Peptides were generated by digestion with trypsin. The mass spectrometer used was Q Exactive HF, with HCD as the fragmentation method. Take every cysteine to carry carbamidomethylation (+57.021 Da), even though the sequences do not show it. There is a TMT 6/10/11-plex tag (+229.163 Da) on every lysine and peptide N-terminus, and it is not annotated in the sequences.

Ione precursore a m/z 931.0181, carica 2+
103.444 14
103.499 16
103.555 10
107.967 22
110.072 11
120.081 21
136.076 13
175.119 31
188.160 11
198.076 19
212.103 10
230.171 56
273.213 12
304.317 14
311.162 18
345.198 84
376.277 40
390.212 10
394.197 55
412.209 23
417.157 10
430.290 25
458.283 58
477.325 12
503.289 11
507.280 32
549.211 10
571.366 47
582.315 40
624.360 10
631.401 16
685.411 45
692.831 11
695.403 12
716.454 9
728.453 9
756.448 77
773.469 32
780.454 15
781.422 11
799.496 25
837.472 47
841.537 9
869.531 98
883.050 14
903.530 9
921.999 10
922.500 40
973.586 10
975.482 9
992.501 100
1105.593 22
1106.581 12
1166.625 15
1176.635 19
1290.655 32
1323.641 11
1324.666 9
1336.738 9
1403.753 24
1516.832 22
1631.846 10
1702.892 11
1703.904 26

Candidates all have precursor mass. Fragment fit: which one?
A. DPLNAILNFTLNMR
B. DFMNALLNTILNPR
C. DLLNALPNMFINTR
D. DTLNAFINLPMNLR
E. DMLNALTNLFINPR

Best fit: C
The b and y ions that match come to 3 for A, 3 for B, 15 for C, 3 for D and 3 for E.

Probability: 99%
Assignments: y1 = 175.119; y3 = 390.212; y4 = 503.289; y8 = 992.501; y9 = 1105.593; y10 = 1176.635; y11 = 1290.655; y12 = 1403.753; y13 = 1516.832; b1 = 345.198; b2 = 458.283; b3 = 571.366; b4 = 685.411; b5 = 756.448; b6 = 869.531; y8-NH3 = 975.482; a2 = 430.290; a5 = 728.453; a6 = 841.537; p-NH3++ = 922.500; internal-PN = 212.103; imm. F = 120.081; cleaved tag = 230.171